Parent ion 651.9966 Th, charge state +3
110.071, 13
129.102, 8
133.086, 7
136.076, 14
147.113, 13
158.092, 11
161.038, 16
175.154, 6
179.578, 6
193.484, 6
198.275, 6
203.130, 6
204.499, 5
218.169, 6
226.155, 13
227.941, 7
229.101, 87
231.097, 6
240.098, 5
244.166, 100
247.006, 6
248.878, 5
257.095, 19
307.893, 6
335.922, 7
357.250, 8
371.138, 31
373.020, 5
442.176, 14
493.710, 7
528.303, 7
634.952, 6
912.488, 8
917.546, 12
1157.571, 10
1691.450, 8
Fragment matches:
ion	m/z
y2	244.166
a2	229.101
b3	371.138
b2	257.095
imm(Y)	136.076
b4	442.176
imm(H)	110.071
y2-H2O	226.155
y1	147.113
y8	917.546
y3	357.250
y1-H2O	129.102
Candidate peptides: {"C[+39.9949]INAEDITHNGIIYIPK": 0.40, "other": 0.60}

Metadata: Digestion protease: trypsin. The instrument in this experiment was Q Exactive.